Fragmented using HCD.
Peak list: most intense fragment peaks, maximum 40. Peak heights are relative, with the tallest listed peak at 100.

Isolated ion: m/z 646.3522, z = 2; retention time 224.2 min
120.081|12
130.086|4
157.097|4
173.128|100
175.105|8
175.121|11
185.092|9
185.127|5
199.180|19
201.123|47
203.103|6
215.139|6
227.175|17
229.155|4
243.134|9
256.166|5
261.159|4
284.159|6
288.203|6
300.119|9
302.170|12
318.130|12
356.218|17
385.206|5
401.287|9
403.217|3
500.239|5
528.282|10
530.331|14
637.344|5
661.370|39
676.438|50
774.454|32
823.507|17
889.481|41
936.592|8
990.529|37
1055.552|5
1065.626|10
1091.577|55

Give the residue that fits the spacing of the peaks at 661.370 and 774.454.
Difference 113.084, in line with leucine or isoleucine (L/I) (residue mass 113.084).

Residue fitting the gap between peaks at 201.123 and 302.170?
That is a gap of 101.047, so it matches threonine (T) (residue mass 101.048).

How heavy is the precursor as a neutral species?
A neutral mass of 1290.690 Da follows from (m/z − 1.00728) × 2.

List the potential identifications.
1. SLTTN(deam)IMEILR (prob. 0.99)

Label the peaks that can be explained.
- a2, 173.128
- y9, 1091.577
- b2, 201.123
- y7, 889.481
- y5, 661.370
- y8, 990.529
- y6, 774.454
- IL-CO internal, 199.180
- IL internal, 227.175
- EIL internal, 356.218
- y4, 530.331
- b3, 302.170
- TTN(deam) internal, 318.130
- y1, 175.121
- y3, 401.287
- TT-H2O internal, 185.092
- TTN(deam)-H2O internal, 300.119
- EI internal, 243.134
- TT internal, 203.103
- LT internal, 215.139
- b3-H2O, 284.159
- y2, 288.203
- precursor-H2O++, 637.344
- b4-H2O, 385.206
- b5-H2O, 500.239
- b4, 403.217

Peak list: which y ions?
y1, y2, y3, y4, y5, y6, y7, y8 and y9.